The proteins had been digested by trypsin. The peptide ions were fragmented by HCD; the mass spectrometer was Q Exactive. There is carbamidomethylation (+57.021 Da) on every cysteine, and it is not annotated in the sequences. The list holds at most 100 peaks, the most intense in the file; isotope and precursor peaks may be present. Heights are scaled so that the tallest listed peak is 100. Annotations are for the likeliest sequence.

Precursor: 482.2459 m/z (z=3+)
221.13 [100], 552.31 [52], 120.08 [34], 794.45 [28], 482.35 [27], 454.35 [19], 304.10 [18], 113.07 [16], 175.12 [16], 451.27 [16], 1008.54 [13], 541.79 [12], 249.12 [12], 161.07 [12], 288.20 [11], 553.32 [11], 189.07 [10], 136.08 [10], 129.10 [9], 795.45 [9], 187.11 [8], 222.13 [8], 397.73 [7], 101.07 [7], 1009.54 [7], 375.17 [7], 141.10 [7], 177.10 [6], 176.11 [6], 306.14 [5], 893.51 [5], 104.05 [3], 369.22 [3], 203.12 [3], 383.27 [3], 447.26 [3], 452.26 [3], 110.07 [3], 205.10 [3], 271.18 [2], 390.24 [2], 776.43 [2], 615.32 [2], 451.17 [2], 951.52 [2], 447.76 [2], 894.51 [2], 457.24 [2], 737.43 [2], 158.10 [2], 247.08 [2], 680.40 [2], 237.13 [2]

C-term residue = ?
The residue is arginine (R).

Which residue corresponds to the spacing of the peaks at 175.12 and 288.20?
For a gap of 113.08, the match is leucine or isoleucine (L/I), with residue mass 113.08.

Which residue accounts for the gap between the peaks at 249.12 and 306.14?
The match is glycine (G): gap 57.02, residue mass 57.02.

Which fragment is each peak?
175.12 = y1, 288.20 = y2, 451.27 = y3, 552.31 = y4, 794.45 = y5, 397.73 = y5^2, 447.26 = y6^2, 1008.54 = y7, 249.12 = b2, 306.14 = b3, 271.18 = y2-NH3, 221.13 = a2, 161.07 = internal-GM-CO, 177.10 = internal-FG-CO, 189.07 = internal-GM, 205.10 = internal-FG, 247.08 = internal-MD, 304.10 = internal-GMD, 451.17 = internal-FGMD, 457.24 = internal-DVK(gg), 104.05 = imm M, 120.08 = imm F, 136.08 = imm Y, 222.13 = a2 isotope, 553.32 = y4 isotope

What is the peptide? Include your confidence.
TFGMDVK(gg)TYLR
Certainty: 99%

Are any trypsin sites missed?
No missed sites.